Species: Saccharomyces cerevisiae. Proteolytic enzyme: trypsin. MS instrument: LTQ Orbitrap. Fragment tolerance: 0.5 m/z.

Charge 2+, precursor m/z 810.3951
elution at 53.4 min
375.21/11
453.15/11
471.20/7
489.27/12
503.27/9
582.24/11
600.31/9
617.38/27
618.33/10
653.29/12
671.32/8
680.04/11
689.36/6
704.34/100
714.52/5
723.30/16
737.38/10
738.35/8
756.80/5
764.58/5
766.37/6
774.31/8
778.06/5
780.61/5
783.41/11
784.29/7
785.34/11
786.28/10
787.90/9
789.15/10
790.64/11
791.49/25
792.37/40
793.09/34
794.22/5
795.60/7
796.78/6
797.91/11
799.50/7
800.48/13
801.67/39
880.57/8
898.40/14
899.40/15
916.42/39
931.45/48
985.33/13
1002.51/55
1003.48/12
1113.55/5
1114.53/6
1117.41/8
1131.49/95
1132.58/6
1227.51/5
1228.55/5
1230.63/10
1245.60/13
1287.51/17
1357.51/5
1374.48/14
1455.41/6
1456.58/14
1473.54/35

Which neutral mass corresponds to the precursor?
Multiplying (m/z − 1.00728) by 2 gives a neutral mass of 1618.776 Da.

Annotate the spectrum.
375.21 y3 +EVK; 503.27 y4 +Q; 617.38 y5 +N; 704.34 y6 +S; 931.45 y8 +NI; 1002.51 y9 +A; 1131.49 y10 +E; 1230.63 y11 +V; 1287.51 y12 +G; 680.04 y13 2+ +A; 723.30 y14 2+ +S; 489.27 b6; 689.36 b8 +EA; 916.42 b10 +NI; 1003.48 b11 +S; 1117.41 b12 +N; 1245.60 b13 +Q; 1374.48 b14 +E; 1473.54 b15 +V; 799.50 y7-H2O; 800.48 y7-NH3; 1113.55 y10-H2O; 1114.53 y10-NH3; 714.52 y14-H2O 2+; 471.20 b6-H2O; 671.32 b8-H2O; 785.34 b9-H2O; 898.40 b10-H2O; 899.40 b10-NH3; 1227.51 b13-H2O; 1228.55 b13-NH3; 1357.51 b14-NH3; 1456.58 b15-NH3; 600.31 y5-NH3 or b7-H2O; 801.67 precursor-H2O 2+; 1132.58 y10 iso1

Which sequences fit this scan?
SSSAGVEANISNQEVK
Reliability: 0.99
Other candidates: none

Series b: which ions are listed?
b6, b8, b10, b11, b12, b13, b14 and b15.

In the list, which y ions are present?
y3, y4, y5, y6, y8, y9, y10, y11, y12, y13 and y14.

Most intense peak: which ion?
m/z 704.34 is labelled y6, which refers to the last 6 residues (SNQEVK), charge 1+.

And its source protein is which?
Myosin-1 (MYO1, P08964), residues 629 to 644.